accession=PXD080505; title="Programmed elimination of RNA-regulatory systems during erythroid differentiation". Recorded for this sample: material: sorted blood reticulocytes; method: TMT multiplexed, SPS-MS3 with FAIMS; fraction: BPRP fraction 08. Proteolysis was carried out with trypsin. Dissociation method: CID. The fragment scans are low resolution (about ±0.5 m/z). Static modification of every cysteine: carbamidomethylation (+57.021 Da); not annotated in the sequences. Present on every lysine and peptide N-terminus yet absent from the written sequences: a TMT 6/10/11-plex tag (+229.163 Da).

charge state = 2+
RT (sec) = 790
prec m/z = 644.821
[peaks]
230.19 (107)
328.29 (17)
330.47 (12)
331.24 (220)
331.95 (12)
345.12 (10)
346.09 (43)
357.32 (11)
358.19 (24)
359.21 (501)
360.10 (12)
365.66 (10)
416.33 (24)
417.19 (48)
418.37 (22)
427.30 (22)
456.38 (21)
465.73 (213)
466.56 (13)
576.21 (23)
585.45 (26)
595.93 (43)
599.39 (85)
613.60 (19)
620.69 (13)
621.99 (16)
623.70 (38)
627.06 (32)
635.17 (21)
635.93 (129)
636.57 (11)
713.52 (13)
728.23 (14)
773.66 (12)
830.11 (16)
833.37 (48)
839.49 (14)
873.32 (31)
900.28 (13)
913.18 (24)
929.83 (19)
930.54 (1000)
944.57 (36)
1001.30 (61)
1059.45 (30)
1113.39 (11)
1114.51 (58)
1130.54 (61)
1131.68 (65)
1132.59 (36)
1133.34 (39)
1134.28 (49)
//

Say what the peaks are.
- a1, 331.24
- b1, 359.21
- b1 M+1, 360.10
- y4, 416.33
- y7^2+, 417.19
- b2, 456.38
- y8^2+, 465.73
- y5, 576.21
- precursor-H2O^2+, 635.93
- y7, 833.37
- b5, 873.32
- y8, 930.54
- b6, 944.57
- b7, 1001.30
- b8, 1114.51

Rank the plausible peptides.
EPPCCAGLR
Confidence: firm, 99%
Not ruled out: none

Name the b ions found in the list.
b1, b2, b5, b6, b7 and b8.

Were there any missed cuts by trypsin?
Count: 0.

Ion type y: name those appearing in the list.
y4, y5, y7 and y8.

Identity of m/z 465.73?
m/z 465.73: y8^2+, the last 8 residues (PPCCAGLR), charge 2+.